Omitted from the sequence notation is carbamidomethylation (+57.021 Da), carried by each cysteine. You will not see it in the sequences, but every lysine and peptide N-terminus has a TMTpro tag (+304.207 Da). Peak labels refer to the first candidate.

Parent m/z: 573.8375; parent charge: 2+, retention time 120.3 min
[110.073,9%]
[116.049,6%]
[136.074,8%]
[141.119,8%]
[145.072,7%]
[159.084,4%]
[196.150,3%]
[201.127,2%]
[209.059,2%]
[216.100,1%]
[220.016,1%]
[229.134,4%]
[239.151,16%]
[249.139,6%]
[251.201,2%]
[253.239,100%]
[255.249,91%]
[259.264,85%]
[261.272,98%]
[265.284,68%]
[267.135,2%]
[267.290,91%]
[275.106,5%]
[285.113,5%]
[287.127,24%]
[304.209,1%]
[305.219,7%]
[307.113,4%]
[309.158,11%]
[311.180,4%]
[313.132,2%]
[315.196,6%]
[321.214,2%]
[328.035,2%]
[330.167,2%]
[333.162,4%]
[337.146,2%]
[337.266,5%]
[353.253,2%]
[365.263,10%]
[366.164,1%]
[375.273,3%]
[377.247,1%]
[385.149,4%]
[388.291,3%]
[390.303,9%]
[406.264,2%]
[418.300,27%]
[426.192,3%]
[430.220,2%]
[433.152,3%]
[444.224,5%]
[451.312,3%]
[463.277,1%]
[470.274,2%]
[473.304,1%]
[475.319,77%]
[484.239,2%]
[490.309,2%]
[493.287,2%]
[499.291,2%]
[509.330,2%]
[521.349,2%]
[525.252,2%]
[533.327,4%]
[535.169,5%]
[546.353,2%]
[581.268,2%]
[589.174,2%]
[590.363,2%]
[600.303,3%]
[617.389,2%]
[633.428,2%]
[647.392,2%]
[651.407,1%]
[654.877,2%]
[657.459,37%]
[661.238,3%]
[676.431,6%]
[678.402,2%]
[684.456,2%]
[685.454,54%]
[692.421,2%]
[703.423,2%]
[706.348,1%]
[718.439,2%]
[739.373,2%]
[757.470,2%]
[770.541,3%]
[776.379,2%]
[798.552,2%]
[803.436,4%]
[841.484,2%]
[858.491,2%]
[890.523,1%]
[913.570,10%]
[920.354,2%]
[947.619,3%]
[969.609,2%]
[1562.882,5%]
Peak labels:
418.30  b1 +I
475.32  b2 +G
685.45  b4 +PI
798.55  b5 +L
913.57  b6 +D
216.10  y2-H2O
390.30  a1
657.46  a4
Assignment: IGPILDTN - 90%
Modifications: only the fixed ones
Chemical formula: C45[13C]7H88N10[15N]2O16
Calculated mass: 1145.6617 Da
Share of listed intensity explained: 21%
Backbone bonds with an ion: 5 of 7
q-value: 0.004
Source protein: Protein phosphatase 2, regulatory subunit A, beta (Ppp2r1b, A0A8C2N0K7)
Location: 530-537
Order taken from the database: P3-I4, T7-N8

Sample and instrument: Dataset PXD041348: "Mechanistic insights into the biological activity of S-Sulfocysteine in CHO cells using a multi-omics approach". Sample source (organism): Cricetulus griseus. Recorded for this sample: run type: fraction series; strain: CHO-K1 GS; material: cells; extract: tryptic peptides, high pH reversed-phase fraction; fraction: fraction 2. The protease used was trypsin. The peptides were measured on timsTOF Pro.